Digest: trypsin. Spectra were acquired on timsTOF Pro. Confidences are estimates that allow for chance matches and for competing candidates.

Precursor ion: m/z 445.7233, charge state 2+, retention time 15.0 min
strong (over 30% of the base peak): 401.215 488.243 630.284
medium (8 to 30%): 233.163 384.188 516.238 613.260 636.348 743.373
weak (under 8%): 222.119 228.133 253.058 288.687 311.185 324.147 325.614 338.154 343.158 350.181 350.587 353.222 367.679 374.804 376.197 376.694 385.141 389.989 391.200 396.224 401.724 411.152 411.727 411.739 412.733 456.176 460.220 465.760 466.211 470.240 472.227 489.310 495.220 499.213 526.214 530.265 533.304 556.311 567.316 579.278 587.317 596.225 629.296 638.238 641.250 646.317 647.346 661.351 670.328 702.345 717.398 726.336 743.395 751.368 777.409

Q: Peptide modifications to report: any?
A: None.

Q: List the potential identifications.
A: FINDPER, 95%

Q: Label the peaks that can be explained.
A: 228.133 (IN internal), 233.163 (a2), 384.188 (y3-NH3), 401.215 (y3), 456.176 (NDPE internal), 472.227 (b4-H2O), 499.213 (y4-NH3), 516.238 (y4), 613.260 (y5-NH3), 630.284 (y5), 726.336 (y6-NH3), 743.373 (y6)
Likely interfering peptide: HIQKEDVPSER, charge 3, m/z 446.56; its peaks: 488.243 (y4), 587.317 (y5), 636.348 (b5), 702.345 (y6), 751.368 (b6)